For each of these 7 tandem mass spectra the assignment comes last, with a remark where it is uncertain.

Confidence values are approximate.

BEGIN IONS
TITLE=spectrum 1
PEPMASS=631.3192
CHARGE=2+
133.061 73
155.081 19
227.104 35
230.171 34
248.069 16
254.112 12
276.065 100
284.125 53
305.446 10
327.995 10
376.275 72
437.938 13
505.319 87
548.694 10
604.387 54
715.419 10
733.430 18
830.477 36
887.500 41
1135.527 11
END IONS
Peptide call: no peptide assigned

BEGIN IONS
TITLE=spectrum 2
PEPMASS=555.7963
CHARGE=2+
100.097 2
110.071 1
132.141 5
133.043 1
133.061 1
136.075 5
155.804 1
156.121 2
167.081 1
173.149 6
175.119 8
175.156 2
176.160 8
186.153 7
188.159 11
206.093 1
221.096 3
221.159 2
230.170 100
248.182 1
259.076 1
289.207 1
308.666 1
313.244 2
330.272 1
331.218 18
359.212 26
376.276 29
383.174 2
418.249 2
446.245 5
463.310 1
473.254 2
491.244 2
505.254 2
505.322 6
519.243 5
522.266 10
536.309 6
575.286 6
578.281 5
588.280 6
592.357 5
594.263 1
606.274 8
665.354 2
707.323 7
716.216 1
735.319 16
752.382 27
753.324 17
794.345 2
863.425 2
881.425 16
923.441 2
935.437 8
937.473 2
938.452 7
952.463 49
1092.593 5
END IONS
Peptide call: none found

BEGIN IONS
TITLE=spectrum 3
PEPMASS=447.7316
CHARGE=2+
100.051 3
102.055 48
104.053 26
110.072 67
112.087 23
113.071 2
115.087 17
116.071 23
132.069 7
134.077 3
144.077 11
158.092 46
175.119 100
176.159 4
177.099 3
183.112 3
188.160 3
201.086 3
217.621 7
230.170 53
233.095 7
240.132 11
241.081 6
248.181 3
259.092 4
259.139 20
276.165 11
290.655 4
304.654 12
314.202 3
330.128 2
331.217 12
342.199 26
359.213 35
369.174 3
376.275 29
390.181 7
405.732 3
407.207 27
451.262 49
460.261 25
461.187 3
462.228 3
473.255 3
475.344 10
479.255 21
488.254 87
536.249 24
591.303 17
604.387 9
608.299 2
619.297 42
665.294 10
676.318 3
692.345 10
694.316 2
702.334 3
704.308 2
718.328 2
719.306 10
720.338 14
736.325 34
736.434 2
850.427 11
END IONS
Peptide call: none found

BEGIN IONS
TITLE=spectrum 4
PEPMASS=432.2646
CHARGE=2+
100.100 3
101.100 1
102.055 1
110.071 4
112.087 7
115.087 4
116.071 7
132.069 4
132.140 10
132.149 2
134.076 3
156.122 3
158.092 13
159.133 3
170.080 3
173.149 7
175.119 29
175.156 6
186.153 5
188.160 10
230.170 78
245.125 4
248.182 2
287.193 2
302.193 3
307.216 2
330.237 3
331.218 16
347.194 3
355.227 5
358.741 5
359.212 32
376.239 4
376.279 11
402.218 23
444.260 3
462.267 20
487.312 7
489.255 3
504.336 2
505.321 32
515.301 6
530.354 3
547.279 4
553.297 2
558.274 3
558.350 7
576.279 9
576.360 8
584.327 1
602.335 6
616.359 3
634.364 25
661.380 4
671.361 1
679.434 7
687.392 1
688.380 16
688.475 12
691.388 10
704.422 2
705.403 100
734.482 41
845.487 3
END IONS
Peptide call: unknown

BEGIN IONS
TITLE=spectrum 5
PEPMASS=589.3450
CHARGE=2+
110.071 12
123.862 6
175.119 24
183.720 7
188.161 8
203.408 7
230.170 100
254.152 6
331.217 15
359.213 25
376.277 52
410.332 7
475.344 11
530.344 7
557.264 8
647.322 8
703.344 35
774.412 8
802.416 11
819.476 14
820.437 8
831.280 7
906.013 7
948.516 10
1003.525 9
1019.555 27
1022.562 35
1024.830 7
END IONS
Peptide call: not identified

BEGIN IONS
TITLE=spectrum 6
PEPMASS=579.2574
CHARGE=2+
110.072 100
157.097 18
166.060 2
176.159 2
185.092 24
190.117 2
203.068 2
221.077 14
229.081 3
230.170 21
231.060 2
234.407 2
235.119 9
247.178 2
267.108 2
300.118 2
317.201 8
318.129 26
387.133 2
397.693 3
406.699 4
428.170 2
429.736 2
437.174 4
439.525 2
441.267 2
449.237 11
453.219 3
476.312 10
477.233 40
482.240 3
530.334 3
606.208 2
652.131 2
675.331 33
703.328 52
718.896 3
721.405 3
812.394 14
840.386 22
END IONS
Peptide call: (+229.16)-SC(+57.02)PEHPSD
Chance of being right: 0.70
Fragment ions:
110.072 → imm. H
157.097 → int. PS-CO
185.092 → int. PS
203.068 → y2-H2O
221.077 → y2
230.170 → intact tag
235.119 → int. HP
267.108 → int. EH
300.118 → y3-H2O
317.201 → b1
318.129 → y3
387.133 → int. C(+57.02)PE
437.174 → y4-H2O
449.237 → a2
477.233 → b2
675.331 → a4
703.328 → b4
812.394 → a5
840.386 → b5

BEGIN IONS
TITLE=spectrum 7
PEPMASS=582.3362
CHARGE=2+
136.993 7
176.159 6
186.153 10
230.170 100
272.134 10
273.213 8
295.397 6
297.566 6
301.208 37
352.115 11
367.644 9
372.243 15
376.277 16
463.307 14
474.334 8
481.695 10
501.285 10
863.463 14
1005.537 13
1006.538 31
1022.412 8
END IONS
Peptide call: not identified

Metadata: This one is from Homo sapiens. The sample: strain: HepaRG. Proteins were digested with trypsin.